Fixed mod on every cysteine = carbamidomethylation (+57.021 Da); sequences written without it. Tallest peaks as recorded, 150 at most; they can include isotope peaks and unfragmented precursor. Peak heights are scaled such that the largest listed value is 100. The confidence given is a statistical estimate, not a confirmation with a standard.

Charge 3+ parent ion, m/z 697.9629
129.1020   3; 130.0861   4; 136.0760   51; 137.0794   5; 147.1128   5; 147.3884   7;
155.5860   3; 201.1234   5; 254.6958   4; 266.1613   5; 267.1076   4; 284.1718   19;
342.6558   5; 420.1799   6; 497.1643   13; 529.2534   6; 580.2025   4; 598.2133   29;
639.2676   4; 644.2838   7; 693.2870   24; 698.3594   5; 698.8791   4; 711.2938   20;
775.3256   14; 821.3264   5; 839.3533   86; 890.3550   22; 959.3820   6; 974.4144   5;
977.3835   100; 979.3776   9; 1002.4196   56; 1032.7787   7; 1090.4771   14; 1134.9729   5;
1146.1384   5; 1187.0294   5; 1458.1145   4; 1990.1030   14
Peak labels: {"147.11": "y1", "284.17": "y2", "529.25": "y4", "644.28": "y5", "775.33": "y6", "890.36": "y7", "977.38": "y8", "1090.48": "y9", "497.16": "b4", "598.21": "b5", "711.29": "b6", "839.35": "b7", "420.18": "b7^2", "1002.42": "b8", "129.10": "y1-18", "130.09": "y1-17", "266.16": "y2-18", "959.38": "y8-18", "580.20": "b5-18", "693.29": "b6-18", "201.12": "int. LS", "267.11": "int. EH", "136.08": "imm Y", "137.08": "imm Y 13C"}
Possible peptides:
1) DDEHTIQYLSDMDNMHK	99%
Theoretical neutral mass: 2090.8674 Da | Precursor mass error: -0.2 ppm | Residues whose order the peaks leave open: D1-H4, N14-M15

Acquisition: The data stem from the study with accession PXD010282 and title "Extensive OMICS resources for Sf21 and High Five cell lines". Species in the dataset: Spodoptera frugiperda and Trichoplusia ni. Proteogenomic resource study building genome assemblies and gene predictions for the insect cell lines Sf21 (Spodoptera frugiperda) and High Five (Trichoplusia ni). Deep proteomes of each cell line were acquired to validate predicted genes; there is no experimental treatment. The sample: strain: High Five; material: cells; extract: tryptic peptides, high pH reversed-phase prefractionated; method: MaxQuant Andromeda peak list, HCD FTMS. The proteins were cleaved with trypsin. Fragment peaks have been charge-reduced to 1+ wherever their charge could be determined.